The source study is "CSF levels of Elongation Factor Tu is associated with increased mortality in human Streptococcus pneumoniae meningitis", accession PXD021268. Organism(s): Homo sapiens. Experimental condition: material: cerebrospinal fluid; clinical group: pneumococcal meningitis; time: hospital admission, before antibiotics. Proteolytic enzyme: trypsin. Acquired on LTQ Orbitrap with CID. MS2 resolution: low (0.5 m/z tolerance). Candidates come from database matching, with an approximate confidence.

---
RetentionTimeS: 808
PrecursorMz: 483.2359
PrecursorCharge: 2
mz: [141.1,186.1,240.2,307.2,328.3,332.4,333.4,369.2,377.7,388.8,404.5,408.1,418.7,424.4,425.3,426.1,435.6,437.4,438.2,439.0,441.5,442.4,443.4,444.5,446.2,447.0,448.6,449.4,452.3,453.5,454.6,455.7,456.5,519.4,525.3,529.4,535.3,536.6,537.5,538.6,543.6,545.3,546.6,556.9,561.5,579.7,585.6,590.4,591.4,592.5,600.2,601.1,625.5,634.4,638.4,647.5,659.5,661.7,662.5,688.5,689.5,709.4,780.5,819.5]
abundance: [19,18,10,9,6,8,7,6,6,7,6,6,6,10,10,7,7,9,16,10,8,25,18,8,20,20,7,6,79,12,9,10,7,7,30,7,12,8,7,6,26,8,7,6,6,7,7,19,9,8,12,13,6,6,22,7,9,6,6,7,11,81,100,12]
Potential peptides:
1. [Carbamidomethyl]-KAALSMC[Carbamidomethyl]K, probability 0.80
2. K[Carbamidomethyl]AALSMC[Carbamidomethyl]K, probability 0.10
Protein match: Prostaglandin-H2 D-isomerase (PTGDS, P41222)
Protein positions: 59-66
Species: Homo sapiens
Fragment assignments for the leading candidate:
mz,ion
780.5,y7
709.4,y6
525.3,y4
638.4,y5
186.1,b1
438.2,y3
819.5,b7
424.4,b4-17
240.2,b2-17
307.2,y2
659.5,b6
328.3,b3